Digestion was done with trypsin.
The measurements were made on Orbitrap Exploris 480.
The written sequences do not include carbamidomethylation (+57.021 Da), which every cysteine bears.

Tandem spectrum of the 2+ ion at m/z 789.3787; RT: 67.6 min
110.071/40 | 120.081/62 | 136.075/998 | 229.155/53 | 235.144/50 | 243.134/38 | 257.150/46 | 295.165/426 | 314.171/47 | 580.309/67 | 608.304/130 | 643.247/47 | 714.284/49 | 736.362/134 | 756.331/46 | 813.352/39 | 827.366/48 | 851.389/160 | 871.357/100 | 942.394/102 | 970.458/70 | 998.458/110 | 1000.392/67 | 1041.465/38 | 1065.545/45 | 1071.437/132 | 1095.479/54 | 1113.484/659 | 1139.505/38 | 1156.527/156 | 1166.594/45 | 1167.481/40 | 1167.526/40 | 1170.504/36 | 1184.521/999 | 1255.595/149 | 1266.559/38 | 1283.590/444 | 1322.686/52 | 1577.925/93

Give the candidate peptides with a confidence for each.
LEDLHQDFDAVYL
Estimated confidence: 0.99

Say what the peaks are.
imm H (110.071), imm F (120.081), imm Y (136.075), b2 (243.134), y2 (295.165), a5 (580.309), b5 (608.304), b6 (736.362), b7 (851.389), y8 (970.458), b8 (998.458), b9-H2O (1095.479), b9 (1113.484), a10 (1156.527), b10 (1184.521), a11 (1255.595), b11-NH3 (1266.559), b11 (1283.590)

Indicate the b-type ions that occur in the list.
b2, b5, b6, b7, b8, b9, b10 and b11.

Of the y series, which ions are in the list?
y2 and y8.

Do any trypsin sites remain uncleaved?
No.

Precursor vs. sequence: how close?
Calculation gives m/z 789.3777, hence an error of +1.2 ppm.